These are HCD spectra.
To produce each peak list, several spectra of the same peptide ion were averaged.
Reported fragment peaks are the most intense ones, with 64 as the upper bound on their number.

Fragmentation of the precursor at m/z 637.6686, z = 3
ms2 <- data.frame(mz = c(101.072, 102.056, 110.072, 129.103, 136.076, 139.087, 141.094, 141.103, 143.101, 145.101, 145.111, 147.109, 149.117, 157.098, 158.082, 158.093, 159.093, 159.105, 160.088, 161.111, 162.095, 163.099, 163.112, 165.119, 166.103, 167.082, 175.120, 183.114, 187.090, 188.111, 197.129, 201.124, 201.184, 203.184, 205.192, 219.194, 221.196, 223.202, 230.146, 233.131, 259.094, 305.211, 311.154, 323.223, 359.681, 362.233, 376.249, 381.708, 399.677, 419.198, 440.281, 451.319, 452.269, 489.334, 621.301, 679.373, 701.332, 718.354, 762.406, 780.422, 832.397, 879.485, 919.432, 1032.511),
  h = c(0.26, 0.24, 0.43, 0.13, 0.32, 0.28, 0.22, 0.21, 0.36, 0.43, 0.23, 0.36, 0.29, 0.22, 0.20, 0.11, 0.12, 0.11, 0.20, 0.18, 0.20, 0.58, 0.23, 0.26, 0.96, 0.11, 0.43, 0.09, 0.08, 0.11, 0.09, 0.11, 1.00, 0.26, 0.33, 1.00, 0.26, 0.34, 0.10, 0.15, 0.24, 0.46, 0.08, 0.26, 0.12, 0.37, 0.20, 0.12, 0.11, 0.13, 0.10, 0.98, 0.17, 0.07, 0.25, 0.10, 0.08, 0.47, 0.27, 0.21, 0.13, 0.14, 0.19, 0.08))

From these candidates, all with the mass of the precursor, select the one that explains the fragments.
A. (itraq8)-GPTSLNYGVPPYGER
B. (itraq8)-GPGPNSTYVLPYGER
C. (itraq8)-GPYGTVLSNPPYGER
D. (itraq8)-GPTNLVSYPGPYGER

Answer: C, (itraq8)-GPYGTVLSNPPYGER. Totals of matched b and y ions: 6 for A, 4 for B, 12 for C and 4 for D.

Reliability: 99%
Fragment ions: 175.12 is y(1), 621.30 is y(5), 311.15 is y(5)^2, 718.35 is y(6), 359.68 is y(6)^2, 832.40 is y(7), 919.43 is y(8), 1032.51 is y(9), 362.23 is b(1), 679.37 is b(4), 780.42 is b(5), 879.49 is b(6), 158.09 is y(1)-NH3, 701.33 is y(6)-NH3, 762.41 is b(5)-H2O, 102.06 is immonium E, 136.08 is immonium Y, 305.21 is cleaved tag